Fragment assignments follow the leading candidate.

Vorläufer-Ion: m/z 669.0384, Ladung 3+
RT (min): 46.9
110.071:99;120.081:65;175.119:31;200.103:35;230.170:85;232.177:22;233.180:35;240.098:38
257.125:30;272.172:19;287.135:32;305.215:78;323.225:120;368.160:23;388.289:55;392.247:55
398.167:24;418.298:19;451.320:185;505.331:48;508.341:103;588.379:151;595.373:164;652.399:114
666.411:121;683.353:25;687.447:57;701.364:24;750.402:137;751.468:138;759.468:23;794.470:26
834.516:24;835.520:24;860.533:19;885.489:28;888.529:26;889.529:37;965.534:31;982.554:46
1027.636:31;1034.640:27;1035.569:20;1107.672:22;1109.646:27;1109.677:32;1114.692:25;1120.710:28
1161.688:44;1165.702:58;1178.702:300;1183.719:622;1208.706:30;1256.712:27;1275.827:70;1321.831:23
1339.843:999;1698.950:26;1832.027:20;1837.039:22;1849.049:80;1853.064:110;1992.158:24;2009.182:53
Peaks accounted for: 287.135 (b3), 305.215 (whole tag), 398.167 (b4-NH3), 451.320 (y1), 508.341 (y2), 595.373 (y3), 666.411 (y4), 794.470 (y5)
Hits:
#1 QSAQLTALAAQQQASGK(+304.21) (prob. 90%)
Chemical formula: C78[13C]7H146N24[15N]2O29 | Calculated monoisotopic mass: 2004.0925 Da | Precursor mass error: +0.5 ppm | Intensity explained: 14% | Bond coverage: 6 of 16 | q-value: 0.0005 | Source protein: Synapse-associated protein 1 (Syap1, A6K2N4) | Neutral mass: 2004.093 Da

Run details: The sample derives from Rattus norvegicus. Sample conditions: material: hippocampus; time: young adult (8 weeks old at start); tmt mix: ethanol gavage and water gavage rats; fraction: 20. The proteins were cleaved with trypsin. The mass spectrometer was Q Exactive HF.